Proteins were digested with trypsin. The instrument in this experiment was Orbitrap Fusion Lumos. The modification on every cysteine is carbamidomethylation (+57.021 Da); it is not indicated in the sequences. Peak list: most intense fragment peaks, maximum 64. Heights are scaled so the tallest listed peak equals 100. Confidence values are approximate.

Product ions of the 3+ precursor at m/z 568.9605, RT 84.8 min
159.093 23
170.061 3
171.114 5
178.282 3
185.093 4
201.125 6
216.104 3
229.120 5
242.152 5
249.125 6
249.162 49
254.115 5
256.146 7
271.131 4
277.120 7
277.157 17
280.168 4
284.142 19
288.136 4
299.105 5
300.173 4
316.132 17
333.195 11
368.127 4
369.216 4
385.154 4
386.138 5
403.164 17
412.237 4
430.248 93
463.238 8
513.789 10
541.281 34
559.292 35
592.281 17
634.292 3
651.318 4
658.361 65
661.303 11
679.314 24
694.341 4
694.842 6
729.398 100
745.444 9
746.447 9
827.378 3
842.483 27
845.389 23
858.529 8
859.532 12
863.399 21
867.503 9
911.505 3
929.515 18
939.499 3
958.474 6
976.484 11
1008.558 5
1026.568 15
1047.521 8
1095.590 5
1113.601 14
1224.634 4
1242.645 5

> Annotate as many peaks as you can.
333.195 -> y2, 430.248 -> y3, 559.292 -> y4, 658.361 -> y5, 729.398 -> y6, 842.483 -> y7, 929.515 -> y8, 1026.568 -> y9, 513.789 -> y9(2+), 1113.601 -> y10, 1242.645 -> y11, 277.157 -> b2, 463.238 -> b3, 592.281 -> b4, 679.314 -> b5, 863.399 -> b7, 976.484 -> b8, 1047.521 -> b9, 412.237 -> y3-18, 541.281 -> y4-18, 911.505 -> y8-18, 1008.558 -> y9-18, 1095.590 -> y10-18, 1224.634 -> y11-18, 661.303 -> b5-18, 845.389 -> b7-18, 958.474 -> b8-18, 249.162 -> a2, 651.318 -> a5, 171.114 -> AV internal, 185.093 -> SP internal, 201.125 -> SL internal, 229.120 -> VE internal, 256.146 -> PW-28 internal, 284.142 -> PW internal, 288.136 -> WE-28 internal, 300.173 -> LW internal, 316.132 -> WE internal, 369.216 -> PSLA internal, 385.154 -> WES-18 internal, 403.164 -> WES internal, 159.093 -> immonium W

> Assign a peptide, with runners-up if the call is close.
#1 YLWESPSLAVEPWK - 99%

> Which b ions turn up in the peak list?
b2, b3, b4, b5, b7, b8 and b9.

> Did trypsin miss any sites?
It has none.

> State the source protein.
Elongator complex protein 1 (Elp1, Q7TT37), residues 582 to 595.